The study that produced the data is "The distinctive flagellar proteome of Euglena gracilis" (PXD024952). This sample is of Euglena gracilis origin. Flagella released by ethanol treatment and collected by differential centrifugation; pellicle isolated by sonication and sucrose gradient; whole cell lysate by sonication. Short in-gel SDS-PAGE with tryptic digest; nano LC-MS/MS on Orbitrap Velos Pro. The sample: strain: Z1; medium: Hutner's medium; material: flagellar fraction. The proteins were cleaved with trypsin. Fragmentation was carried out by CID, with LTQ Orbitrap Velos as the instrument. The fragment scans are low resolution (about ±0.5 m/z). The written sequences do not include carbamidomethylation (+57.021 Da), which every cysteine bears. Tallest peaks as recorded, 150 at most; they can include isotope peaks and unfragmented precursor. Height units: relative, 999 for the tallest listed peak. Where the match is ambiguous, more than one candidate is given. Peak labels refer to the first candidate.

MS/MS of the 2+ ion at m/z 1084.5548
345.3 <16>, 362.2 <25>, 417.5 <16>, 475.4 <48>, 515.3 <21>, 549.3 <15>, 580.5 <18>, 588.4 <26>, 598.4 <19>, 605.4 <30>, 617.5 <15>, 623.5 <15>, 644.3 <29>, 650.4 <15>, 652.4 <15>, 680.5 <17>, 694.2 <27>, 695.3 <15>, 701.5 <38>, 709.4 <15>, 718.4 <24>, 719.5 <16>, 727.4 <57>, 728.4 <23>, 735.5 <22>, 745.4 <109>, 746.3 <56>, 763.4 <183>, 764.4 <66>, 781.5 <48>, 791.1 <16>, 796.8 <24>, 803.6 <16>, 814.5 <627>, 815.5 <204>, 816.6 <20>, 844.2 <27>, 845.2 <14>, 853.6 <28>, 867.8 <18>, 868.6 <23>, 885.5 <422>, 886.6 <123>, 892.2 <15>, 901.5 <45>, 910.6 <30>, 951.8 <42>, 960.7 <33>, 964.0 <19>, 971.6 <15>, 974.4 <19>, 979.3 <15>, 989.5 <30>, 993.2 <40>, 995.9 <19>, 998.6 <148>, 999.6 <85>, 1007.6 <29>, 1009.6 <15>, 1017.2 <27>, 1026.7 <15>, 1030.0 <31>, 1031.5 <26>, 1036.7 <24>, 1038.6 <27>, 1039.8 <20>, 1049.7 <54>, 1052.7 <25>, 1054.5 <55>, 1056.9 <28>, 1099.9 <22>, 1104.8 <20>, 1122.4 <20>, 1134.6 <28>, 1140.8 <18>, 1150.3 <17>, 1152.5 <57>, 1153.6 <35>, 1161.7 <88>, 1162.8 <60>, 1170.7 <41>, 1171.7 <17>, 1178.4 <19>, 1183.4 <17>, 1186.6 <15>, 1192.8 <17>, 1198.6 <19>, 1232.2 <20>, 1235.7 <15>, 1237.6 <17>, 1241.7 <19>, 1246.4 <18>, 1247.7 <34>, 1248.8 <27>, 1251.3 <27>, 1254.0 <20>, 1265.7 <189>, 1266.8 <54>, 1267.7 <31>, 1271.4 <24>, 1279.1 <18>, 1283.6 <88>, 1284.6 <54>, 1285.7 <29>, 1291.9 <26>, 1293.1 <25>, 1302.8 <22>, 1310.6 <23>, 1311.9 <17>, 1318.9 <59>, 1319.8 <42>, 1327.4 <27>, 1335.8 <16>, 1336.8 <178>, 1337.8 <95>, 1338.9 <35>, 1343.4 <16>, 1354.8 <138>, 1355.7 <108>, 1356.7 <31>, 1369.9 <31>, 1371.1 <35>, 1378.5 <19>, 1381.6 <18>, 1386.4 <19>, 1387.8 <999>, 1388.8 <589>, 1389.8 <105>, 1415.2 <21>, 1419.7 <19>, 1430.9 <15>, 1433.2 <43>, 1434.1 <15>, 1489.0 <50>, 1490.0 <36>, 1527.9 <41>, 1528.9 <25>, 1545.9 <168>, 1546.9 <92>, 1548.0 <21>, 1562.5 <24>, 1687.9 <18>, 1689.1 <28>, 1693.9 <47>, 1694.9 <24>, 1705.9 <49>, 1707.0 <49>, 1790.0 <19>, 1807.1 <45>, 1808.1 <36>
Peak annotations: y12 (1387.8); y7 (814.5); y12 M+1 (1388.8); y8 (885.5); y7 M+1 (815.5); b11-H2O (1265.7); b7-H2O (763.4); b12-H2O (1336.8); y14 (1545.9); y9 (998.6); b12 (1354.8); y8 M+1 (886.6); y13++ (745.4); b12 M+1 (1355.7); b12-H2O M+1 (1337.8); y14 M+1 (1546.9); b11 (1283.6); y10 (1161.7); y9 M+1 (999.6); b7-H2O M+1 (764.4); y10 M+1 (1162.8); b10-H2O (1152.5); b11-H2O M+1 (1266.8); b11 M+1 (1284.6); y13 (1489.0); y15 (1705.9); y15 M+1 (1707.0); b7 (781.5); y4 (475.4); b15 (1693.9); b16 (1807.1); b10 (1170.7); y14-H2O (1527.9); y13 M+1 (1490.0); b16 M+1 (1808.1); b10-H2O M+1 (1153.6); y12-H2O (1369.9); b5-H2O (605.4); b9-H2O (989.5); b9 (1007.6); y5 (588.4); y3 (362.2); b15 M+1 (1694.9); y8-NH3 (868.6); b10 M+1 (1171.7)
Plausible peptides:
- TFTLCGTPEYLAPEIIQSK (99%)
Molecular formula: C98H154N22O31S
Calculated mass: 2167.0871 Da
Error: +3.7 ppm
Backbone bonds with an ion: 11 of 18
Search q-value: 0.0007
Precursor neutral mass: 2167.095 Da